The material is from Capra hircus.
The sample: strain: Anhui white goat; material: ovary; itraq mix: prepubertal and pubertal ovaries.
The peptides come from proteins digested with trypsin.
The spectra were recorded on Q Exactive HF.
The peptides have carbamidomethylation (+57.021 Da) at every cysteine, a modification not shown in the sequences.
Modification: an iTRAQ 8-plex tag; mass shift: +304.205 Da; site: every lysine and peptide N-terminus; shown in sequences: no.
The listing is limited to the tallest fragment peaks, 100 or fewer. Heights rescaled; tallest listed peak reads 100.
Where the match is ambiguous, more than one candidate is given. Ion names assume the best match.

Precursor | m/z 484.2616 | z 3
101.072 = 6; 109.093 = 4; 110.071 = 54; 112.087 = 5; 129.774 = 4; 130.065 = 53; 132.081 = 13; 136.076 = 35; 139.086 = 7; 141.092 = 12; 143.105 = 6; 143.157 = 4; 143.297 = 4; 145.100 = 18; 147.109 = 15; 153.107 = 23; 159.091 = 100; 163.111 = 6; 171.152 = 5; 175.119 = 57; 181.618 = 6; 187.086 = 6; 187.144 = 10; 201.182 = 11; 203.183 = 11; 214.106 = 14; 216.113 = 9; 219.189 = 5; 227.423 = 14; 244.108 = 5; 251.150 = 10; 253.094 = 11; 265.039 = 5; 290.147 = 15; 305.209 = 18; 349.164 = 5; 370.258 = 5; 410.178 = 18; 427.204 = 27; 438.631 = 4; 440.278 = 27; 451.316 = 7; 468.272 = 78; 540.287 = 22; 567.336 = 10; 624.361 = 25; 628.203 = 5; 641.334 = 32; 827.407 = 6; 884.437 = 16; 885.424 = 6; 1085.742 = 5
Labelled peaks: {"immonium H": 110.071, "immonium R-NH3": 112.087, "immonium Y": 136.076, "immonium W": 159.091, "y1": 175.119, "y3++": 214.106, "internal-GW-CO": 216.113, "internal-GW": 244.108, "internal-LH": 251.150, "internal-HD": 253.094, "y2": 290.147, "cleaved tag": 305.209, "y3-NH3": 410.178, "y3": 427.204, "a1": 440.278, "b1": 468.272, "y4": 540.287, "b2": 567.336, "b3": 624.361, "y5": 641.334, "y6": 827.407, "y7": 884.437}
Peptide call: YVGWTLHDR (confidence 99%)
Monoisotopic mass: 1449.7672 Da; Matched intensity: 67%; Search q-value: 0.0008; Stretches of unproven order: none